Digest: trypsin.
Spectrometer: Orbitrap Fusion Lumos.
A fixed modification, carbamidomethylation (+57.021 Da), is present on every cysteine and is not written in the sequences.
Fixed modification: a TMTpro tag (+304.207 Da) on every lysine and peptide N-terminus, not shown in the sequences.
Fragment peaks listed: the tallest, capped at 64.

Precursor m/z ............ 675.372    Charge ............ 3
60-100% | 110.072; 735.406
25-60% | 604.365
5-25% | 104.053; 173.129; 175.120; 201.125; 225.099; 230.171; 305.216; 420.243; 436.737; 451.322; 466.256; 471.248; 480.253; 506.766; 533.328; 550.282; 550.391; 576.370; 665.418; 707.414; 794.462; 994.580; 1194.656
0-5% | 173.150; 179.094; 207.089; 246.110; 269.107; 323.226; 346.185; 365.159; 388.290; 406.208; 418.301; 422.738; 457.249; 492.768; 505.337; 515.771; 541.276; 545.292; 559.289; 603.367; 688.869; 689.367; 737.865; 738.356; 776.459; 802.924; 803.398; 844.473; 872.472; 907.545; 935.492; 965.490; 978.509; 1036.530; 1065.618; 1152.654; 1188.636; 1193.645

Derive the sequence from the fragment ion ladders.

The precursor appears at m/z 675.372 with charge 3+; its neutral mass is 2023.094 Da.

y-ion series, C-terminus onward, starting at 19.018 (water plus a proton):
y1 451.322: +432.304 = K(+304.21)
y2 550.391: +99.069 = V
y3 665.418: +115.027 = D
y4 794.462: +129.044 = E
y5 907.545: +113.083 = L/I
y6 994.580: +87.035 = S
y7 1065.618: +71.038 = A
y8 1152.654: +87.036 = S
From the last y ion to the whole peptide (MH+): 871.45 = a gap, not read here

b series, read from the N-terminus, beginning at a proton (1.007):
b1 420.243: +419.236 = D with the terminal +304.21
b2 533.328: +113.085 = L/I
b3 604.365: +71.037 = A
b4 735.406: +131.041 = M
b5 872.472: +137.066 = H

The match is the peptide DLAMHSASLEDVK. Its calculated mass is 2023.091 Da. The masses do not tell L from I, so that choice is not read from the ladders.

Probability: 0.99
Peak labels: imm M at 104.053 | imm H at 110.072 | internal-SL-CO at 173.129 | internal-SL at 201.125 | internal-HS-H2O at 207.089 | internal-HS at 225.099 | internal-SAS at 246.110 | internal-MH at 269.107 | intact tag at 305.216 | b1 at 420.243 | b5 2+ at 436.737 | y1 at 451.322 | b6-H2O 2+ at 471.248 | b6 2+ at 480.253 | a2 at 505.337 | b7-H2O 2+ at 506.766 | b7 2+ at 515.771 | b2 at 533.328 | b8-H2O 2+ at 550.282 | y2 at 550.391 | b8 2+ at 559.289 | a3 at 576.370 | b3 at 604.365 | y3 at 665.418 | a4 at 707.414 | b4 at 735.406 | b11 2+ at 737.865 | y4-H2O at 776.459 | y4 at 794.462 | a5 at 844.473 | b5 at 872.472 | y5 at 907.545 | y6 at 994.580 | y7 at 1065.618 | y8 at 1152.654